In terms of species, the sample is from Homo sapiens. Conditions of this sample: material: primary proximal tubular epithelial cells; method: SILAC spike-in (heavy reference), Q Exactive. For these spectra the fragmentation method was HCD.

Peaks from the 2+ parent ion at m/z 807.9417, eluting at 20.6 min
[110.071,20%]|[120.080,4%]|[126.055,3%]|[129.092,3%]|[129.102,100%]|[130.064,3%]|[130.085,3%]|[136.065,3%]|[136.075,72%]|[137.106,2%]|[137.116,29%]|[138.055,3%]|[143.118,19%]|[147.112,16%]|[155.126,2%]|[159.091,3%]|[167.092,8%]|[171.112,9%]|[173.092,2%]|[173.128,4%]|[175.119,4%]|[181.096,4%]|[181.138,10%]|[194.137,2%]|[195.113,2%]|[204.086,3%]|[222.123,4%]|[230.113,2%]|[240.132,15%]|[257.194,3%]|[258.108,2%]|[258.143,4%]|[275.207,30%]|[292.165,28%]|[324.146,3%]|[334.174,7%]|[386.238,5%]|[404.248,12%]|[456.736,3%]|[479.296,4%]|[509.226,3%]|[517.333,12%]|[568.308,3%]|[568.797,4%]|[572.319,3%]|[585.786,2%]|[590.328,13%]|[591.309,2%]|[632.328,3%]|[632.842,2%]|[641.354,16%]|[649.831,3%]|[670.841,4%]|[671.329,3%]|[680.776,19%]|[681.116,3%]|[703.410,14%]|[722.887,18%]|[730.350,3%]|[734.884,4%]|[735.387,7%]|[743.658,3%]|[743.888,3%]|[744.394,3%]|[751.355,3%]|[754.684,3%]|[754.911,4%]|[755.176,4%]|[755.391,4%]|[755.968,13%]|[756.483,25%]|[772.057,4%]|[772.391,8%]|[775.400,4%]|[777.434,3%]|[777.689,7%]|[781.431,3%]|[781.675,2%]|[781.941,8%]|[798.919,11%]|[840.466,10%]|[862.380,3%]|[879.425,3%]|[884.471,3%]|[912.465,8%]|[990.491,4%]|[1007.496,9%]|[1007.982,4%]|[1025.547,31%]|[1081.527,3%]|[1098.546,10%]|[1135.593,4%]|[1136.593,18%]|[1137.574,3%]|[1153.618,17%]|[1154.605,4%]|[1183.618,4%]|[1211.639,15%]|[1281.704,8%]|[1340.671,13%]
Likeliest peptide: GLYKQGQHWLEKK (confident, 99%)
PTMs: none
Error: +0.6 ppm
Share of listed intensity explained: 67%
Bonds covered: 10 of 12
Precursor neutral mass: 1613.869 Da
Ions assigned:
mz,ion
110.07,imm(H)
129.10,y1-18
130.09,y1-17
136.08,imm(Y)
143.12,a2
147.11,y1
159.09,imm(W)
171.11,b2
240.13,int EK-18
257.19,y2-18
258.14,int EK
275.21,y2
292.17,int YK
324.15,int HW
334.17,b3
386.24,y3-18
404.25,y3
456.74,b8^2
509.23,int GQHW
517.33,y4
568.31,y9-18^2
568.80,y9-17^2
572.32,b5-18
590.33,b5
632.84,y10-17^2
641.35,y10^2
670.84,b11^2
703.41,y5
722.89,y11^2
734.88,b12^2
775.40,b7
840.47,y6
884.47,a8
912.47,b8
1025.55,y8
1081.53,b9-17
1098.55,b9
1135.59,y9-18
1136.59,y9-17
1153.62,y9
1211.64,b10
1281.70,y10
1340.67,b11